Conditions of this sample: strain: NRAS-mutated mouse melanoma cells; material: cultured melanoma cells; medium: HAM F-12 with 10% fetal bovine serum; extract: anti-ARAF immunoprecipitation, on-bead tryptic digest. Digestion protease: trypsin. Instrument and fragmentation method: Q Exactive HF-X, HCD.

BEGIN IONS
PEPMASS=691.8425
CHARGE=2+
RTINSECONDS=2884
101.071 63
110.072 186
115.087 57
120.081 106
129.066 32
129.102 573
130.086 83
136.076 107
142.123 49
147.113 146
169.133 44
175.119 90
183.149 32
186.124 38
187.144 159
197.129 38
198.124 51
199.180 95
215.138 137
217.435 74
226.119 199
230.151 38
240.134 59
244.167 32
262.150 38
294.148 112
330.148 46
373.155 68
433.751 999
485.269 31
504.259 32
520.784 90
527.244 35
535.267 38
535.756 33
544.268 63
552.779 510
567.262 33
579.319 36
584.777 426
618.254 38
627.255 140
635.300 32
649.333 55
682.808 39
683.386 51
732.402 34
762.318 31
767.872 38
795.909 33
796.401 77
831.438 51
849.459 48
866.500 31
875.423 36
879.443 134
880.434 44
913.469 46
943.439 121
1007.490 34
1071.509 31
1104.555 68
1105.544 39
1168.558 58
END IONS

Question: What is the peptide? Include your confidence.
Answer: LTPQM[Oxidation]FNQLM[Oxidation]K (very strong, 99%)

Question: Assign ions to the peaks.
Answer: 101.071: imm(Q), 120.081: imm(F), 129.102: y1-H2O, 130.086: y1-NH3, 147.113: y1, 187.144: a2, 197.129: b2-H2O, 215.138: b2, 230.151: y2-CH4SO, 294.148: y2, 373.155: int. PQM[Oxidation], 552.779: y9-CH4SO 2+, 584.777: y9 2+, 635.300: y10 2+, 649.333: y5, 732.402: y6-CH4SO, 762.318: int. PQM[Oxidation]FNQ, 796.401: y6, 879.443: y7-CH4SO, 943.439: y7, 1007.490: y8-CH4SO, 1104.555: y9-CH4SO, 1168.558: y9

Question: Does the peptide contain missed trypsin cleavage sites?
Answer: No.

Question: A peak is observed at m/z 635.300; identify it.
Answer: Peak at m/z 635.300, assigned y10 2+: the last 10 residues (TPQMFNQLMK), charge 2+.